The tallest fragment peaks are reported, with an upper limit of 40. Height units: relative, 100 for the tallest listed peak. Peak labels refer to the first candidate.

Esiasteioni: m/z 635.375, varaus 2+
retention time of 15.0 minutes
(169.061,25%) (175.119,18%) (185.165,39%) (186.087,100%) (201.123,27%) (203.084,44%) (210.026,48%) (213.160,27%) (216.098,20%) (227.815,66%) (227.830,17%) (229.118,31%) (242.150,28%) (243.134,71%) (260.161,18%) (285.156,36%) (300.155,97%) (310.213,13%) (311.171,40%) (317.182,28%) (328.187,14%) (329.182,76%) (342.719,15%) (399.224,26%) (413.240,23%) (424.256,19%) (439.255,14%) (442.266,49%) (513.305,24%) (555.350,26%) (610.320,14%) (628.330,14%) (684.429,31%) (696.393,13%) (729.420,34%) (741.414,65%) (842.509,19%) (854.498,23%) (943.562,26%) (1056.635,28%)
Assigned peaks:
- y2 +QL, 260.161
- y3 +G, 317.182
- b2 +IS, 201.123
- b3 +Q, 329.182
- b4 +L, 442.266
- b5 +L, 555.350
- b7 +AD, 741.414
- b8 +I, 854.498
- y2-H2O, 242.150
- y2-NH3, 243.134
- y3-NH3, 300.155
- y4-NH3, 399.224
- b3-H2O, 311.171
- b4-H2O, 424.256
- IV-CO internal, 185.165
- GQ internal, 186.087
- IV internal, 213.160
- SQ internal, 216.098
- DI internal, 229.118
- VGQ internal, 285.156
- DIV internal, 328.187
- LLAD internal, 413.240
Best hit: ISQLLADIVGQL - 0.99
Elemental formula: C57H100N14O18
Monoisotopic mass: 1268.7340 Da
Matched intensity: 66%
Bond coverage: 8 of 11
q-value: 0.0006
Precursor neutral mass: 1268.735 Da

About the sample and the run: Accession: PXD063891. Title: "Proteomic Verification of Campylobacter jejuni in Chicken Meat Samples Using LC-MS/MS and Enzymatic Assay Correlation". Sample conditions: material: bacterial colonies isolated from retail chicken meat; medium: selective agar, microaerobic, 37 °C; extract: whole-cell lysate, in-gel trypsin digest. Cleavage enzyme: trypsin. Instrument for these spectra: Orbitrap Exploris 240.